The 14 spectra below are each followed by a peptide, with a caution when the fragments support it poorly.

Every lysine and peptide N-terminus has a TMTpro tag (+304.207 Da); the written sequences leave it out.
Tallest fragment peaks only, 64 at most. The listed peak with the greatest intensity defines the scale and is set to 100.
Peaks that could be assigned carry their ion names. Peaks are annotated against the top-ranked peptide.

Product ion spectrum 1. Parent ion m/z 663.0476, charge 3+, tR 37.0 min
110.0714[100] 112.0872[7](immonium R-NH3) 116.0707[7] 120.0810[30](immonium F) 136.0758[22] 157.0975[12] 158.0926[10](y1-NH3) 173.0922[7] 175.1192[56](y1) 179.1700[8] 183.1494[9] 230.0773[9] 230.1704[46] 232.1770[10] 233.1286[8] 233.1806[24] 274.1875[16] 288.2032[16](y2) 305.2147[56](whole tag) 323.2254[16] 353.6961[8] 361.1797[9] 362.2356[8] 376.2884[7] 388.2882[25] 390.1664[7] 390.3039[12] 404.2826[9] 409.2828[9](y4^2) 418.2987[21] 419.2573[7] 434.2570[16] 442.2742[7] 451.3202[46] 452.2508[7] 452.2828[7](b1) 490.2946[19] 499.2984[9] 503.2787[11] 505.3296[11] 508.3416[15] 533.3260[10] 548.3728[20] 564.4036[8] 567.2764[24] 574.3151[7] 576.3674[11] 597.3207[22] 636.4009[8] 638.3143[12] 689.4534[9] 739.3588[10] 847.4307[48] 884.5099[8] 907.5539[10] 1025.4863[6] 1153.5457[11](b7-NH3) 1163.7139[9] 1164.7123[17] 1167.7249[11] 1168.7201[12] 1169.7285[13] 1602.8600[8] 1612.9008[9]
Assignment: FSQM[Oxidation]LQDKPLR
Probability correct: 55%
Other candidates: LFAVNRWHNTVGLR [5%]

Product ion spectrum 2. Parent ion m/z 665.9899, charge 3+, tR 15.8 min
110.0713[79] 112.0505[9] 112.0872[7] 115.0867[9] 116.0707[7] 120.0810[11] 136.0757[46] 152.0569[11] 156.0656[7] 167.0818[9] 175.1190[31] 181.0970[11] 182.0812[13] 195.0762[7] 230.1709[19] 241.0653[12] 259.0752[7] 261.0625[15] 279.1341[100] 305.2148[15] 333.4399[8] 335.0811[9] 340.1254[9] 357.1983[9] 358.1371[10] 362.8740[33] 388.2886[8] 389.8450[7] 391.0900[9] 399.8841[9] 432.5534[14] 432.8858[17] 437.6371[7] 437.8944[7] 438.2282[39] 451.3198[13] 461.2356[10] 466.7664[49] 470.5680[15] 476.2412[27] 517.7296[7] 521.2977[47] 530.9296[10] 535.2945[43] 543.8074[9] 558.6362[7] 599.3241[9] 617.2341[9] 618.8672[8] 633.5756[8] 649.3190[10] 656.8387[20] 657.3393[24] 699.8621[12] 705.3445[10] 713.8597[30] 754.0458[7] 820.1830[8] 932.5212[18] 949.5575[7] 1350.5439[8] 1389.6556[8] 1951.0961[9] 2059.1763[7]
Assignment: unknown

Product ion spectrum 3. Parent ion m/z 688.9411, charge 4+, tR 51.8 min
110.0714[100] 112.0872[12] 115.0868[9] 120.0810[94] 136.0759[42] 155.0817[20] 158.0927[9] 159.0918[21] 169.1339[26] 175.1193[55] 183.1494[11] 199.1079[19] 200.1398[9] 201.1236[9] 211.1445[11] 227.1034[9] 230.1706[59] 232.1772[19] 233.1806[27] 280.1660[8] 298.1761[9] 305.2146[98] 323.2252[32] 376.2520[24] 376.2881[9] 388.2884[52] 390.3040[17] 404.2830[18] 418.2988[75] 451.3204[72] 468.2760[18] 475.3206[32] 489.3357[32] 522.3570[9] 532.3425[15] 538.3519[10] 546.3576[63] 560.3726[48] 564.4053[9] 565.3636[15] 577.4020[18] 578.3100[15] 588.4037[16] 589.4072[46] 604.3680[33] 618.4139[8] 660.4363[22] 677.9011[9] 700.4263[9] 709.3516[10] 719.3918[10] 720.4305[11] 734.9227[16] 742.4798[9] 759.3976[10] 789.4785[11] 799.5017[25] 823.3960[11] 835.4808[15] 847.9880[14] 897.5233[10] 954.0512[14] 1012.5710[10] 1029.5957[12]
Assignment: none found

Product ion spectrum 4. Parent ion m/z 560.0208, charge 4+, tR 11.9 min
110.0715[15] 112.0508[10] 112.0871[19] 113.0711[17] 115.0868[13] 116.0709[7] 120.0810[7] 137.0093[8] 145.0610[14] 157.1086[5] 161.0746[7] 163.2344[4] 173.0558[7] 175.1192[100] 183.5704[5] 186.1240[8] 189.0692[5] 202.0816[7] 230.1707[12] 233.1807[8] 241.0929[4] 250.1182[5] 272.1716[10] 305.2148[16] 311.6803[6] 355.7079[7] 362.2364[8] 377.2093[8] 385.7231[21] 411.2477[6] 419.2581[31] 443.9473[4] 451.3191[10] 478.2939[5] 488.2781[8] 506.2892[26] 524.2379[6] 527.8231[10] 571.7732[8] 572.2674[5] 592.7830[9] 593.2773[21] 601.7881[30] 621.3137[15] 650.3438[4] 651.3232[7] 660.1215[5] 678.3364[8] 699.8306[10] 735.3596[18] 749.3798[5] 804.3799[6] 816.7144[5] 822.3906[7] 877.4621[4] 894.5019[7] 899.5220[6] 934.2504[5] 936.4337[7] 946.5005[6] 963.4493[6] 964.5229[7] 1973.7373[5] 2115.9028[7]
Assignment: not identified

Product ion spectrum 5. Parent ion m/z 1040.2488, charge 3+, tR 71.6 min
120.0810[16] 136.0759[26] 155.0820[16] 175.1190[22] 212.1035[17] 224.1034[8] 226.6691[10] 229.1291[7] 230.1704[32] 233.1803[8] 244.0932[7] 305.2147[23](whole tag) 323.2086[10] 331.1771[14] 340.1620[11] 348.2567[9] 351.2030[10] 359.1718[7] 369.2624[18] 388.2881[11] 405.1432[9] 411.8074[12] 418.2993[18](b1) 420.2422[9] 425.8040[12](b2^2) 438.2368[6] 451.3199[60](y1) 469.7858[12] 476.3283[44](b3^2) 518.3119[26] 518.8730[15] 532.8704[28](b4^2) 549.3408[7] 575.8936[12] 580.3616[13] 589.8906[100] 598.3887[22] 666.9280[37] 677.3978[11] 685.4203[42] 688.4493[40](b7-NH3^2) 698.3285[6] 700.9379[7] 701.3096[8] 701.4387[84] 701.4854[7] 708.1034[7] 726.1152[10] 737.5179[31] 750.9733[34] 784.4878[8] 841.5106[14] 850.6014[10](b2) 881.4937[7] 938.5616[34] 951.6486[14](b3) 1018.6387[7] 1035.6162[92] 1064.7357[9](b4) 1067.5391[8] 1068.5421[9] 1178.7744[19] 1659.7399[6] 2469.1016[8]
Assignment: LKTLSLQATSEDEVNMWIK
Probability correct: 30%
Other candidates: none in contention

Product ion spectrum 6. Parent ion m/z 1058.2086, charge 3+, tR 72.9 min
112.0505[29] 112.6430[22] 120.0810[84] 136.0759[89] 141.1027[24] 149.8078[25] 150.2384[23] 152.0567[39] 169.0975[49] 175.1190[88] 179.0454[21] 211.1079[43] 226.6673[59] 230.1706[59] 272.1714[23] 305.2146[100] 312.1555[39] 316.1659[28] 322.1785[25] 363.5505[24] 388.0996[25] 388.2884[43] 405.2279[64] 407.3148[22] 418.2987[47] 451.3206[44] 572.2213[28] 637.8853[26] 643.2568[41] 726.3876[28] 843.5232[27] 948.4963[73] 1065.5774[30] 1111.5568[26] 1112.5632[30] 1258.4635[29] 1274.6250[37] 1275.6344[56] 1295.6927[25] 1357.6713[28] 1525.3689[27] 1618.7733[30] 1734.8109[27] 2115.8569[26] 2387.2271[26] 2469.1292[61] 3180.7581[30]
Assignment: not identified

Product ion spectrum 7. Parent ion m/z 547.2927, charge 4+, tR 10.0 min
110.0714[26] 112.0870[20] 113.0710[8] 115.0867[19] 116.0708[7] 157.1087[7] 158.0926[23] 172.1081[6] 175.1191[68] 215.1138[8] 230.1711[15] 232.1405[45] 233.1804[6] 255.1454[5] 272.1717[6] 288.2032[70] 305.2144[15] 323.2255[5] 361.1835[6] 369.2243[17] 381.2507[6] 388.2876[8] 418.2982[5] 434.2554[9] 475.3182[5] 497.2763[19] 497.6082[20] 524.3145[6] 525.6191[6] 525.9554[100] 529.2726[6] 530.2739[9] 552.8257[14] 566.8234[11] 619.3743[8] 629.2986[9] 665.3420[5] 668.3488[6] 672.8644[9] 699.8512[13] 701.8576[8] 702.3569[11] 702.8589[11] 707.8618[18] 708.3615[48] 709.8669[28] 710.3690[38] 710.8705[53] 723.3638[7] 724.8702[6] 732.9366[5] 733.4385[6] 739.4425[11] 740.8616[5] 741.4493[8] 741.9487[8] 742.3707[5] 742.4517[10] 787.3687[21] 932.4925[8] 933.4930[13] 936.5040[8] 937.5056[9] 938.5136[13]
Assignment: unknown

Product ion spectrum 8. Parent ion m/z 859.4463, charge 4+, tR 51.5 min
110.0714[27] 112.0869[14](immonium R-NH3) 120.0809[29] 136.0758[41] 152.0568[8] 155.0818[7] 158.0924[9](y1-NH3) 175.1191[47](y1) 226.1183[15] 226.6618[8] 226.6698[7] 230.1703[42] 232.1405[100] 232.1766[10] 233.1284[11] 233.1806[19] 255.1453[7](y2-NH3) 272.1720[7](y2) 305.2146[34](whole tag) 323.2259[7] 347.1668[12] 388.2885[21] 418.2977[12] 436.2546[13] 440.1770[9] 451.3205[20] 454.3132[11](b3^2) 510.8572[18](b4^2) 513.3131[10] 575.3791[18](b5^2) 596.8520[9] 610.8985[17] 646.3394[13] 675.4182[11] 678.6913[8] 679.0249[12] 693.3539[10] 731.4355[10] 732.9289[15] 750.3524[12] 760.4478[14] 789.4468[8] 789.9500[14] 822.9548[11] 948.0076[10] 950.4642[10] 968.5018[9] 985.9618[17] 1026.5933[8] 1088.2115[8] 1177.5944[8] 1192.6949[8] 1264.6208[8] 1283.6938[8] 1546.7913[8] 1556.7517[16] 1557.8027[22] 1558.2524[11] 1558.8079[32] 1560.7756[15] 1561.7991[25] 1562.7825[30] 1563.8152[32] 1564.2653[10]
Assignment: KGLLEMM[Oxidation]EQDAESKTCNPDGGPR
Probability correct: 30%
Other candidates: KGLLEM[Oxidation]MEQDAESKTCNPDGGPR [30%]

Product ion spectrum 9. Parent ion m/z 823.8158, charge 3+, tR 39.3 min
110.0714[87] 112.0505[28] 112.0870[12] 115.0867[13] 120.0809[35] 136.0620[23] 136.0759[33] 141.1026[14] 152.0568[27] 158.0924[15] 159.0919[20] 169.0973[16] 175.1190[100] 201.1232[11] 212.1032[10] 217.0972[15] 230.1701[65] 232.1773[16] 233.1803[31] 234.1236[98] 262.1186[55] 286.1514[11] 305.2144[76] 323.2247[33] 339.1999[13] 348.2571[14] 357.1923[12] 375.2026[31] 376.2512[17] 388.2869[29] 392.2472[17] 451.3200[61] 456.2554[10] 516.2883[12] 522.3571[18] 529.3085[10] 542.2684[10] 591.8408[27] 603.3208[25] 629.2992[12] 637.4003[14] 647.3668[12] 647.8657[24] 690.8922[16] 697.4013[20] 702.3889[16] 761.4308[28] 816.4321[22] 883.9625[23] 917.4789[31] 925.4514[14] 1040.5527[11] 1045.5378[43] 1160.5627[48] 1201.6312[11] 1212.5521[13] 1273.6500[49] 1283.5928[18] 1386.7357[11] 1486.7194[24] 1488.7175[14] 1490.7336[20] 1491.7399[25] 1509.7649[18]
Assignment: unknown

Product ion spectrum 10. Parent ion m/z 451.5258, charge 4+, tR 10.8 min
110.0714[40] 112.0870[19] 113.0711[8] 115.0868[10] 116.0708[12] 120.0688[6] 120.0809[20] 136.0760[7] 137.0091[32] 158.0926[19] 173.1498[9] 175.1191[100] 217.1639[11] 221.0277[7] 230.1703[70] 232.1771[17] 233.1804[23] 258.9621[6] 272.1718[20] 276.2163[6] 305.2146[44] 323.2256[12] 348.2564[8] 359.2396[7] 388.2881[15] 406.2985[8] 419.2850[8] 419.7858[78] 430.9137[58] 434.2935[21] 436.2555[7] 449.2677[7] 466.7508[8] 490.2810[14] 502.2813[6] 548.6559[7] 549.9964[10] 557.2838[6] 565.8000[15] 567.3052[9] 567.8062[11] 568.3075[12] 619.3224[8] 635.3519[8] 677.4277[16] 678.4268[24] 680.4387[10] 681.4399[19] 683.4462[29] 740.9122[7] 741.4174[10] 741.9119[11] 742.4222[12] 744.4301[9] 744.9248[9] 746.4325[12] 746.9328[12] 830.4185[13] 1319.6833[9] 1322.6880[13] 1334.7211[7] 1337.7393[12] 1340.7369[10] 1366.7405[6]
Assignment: unidentified

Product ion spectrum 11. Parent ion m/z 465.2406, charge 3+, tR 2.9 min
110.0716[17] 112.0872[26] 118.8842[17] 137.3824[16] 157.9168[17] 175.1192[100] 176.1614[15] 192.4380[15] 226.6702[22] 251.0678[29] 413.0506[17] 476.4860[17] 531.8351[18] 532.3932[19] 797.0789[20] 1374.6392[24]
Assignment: unassigned

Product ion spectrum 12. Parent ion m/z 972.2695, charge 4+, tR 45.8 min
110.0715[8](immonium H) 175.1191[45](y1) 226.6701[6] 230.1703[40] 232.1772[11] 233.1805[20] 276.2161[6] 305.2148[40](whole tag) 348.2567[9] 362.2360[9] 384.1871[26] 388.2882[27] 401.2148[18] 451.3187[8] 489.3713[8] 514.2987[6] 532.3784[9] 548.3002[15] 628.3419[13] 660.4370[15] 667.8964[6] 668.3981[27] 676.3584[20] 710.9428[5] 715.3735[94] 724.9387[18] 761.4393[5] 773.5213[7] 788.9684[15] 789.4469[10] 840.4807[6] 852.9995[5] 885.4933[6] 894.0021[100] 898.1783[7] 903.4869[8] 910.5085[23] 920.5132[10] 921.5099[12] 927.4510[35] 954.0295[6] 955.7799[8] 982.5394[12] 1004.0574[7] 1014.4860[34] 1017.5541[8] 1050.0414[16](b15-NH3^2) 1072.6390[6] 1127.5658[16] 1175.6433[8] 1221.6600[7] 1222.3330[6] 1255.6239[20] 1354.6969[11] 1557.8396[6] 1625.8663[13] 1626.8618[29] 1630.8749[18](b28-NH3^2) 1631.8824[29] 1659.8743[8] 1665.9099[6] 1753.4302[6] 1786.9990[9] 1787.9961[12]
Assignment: RQRPIHLSFDIDAFDPTLAPATGTPVVGGLTYR
Probability correct: 25%
Other candidates: IQTLLERAFSLNPQQSEFATELGYQMILQGR [20%]

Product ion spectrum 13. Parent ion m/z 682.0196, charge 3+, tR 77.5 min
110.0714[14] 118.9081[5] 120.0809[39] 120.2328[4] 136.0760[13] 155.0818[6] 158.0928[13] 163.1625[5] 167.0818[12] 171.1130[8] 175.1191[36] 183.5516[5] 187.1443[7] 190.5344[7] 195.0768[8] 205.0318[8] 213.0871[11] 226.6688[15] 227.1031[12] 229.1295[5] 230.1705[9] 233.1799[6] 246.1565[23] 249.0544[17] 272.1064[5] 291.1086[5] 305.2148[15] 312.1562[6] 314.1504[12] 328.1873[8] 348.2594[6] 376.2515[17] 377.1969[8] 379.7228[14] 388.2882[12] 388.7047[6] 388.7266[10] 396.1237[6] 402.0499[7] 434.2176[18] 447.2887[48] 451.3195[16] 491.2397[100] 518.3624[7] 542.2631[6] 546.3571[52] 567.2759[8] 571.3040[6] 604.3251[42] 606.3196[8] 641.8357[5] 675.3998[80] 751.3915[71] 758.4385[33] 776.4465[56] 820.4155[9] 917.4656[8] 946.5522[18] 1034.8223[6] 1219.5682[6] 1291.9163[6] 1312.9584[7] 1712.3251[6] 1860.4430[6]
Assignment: none found

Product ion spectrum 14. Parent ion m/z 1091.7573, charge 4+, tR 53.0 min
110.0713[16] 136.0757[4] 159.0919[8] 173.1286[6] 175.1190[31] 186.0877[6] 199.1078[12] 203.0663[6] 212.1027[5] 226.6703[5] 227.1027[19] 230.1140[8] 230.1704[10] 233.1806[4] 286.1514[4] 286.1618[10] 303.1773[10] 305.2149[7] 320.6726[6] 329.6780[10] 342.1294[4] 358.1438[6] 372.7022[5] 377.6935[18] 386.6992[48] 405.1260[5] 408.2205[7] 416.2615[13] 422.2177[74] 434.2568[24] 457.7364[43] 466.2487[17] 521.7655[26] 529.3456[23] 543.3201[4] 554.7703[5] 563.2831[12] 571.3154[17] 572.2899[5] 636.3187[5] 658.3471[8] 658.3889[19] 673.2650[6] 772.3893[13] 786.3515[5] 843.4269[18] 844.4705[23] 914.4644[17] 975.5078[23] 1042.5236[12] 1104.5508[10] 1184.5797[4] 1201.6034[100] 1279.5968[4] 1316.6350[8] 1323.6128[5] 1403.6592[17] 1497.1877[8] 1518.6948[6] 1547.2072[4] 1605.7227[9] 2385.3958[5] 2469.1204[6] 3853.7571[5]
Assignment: no reliable match

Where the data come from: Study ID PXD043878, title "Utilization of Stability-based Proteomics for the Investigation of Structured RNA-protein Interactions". Sample from Homo sapiens. Experimental condition: strain: LNCaP; material: nuclear lysate. Peptides were generated by digestion with trypsin. Tandem mass spectra were obtained on Orbitrap Exploris 480 by means of HCD fragmentation.